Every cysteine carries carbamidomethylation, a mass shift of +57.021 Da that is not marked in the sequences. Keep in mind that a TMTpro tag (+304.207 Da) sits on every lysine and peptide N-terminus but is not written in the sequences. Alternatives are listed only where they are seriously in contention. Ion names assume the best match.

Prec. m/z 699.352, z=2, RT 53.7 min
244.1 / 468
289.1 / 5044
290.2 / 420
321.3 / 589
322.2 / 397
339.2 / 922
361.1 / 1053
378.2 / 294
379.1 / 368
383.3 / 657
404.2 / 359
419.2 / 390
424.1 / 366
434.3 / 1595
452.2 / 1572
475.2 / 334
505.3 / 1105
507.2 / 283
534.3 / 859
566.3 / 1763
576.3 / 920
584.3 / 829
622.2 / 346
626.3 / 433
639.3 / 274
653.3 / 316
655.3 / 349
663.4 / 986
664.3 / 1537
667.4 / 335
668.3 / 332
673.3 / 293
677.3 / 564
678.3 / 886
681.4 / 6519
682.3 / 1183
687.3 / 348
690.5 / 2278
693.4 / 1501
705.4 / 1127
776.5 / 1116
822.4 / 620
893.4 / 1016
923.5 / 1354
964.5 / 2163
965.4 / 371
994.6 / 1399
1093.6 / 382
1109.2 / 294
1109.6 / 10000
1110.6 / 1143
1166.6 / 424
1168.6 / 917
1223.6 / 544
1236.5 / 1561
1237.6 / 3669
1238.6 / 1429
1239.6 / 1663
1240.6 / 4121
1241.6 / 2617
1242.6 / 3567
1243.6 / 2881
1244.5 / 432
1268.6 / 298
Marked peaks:
ion	m/z
y(3) +GGR	289.1
y(4) +D	404.2
y(5) +A	475.2
y(6) +F	622.2
y(7) +A	693.4
y(8) +E	822.4
y(9) +A	893.4
y(10) +A	964.5
b(1) +E	434.3
b(2) +A	505.3
b(3) +A	576.3
b(4) +E	705.4
b(5) +A	776.5
b(6) +F	923.5
b(7) +A	994.6
b(8) +D	1109.6
b(9) +G	1166.6
b(10) +G	1223.6
b(4)-H2O	687.3
a(4)	677.3
p-H2O++	690.5
y(10) isotope	965.4
b(8) isotope	1110.6
Plausible peptides:
  EAAEAFADGGR: very strong
Modifications: only the fixed ones; Formula: C53[13C]7H93N15[15N]2O21; Monoisotopic mass: 1396.6907 Da; Matched intensity: 42%; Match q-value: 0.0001; Protein's organism: Streptomyces formicae; Residues whose order the peaks leave open: none

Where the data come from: Sampled organism(s): Streptomyces formicae. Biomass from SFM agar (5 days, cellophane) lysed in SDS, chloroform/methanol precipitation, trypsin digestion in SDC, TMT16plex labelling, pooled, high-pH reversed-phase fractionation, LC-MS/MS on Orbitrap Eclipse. Sample details: material: whole-cell biomass; medium: SFM agar; time: 5 days growth. Enzymatic digestion was performed using trypsin. Tandem mass spectra were obtained on Orbitrap Eclipse by means of CID fragmentation. Fragments were measured at unit resolution, so match them within 0.5 m/z.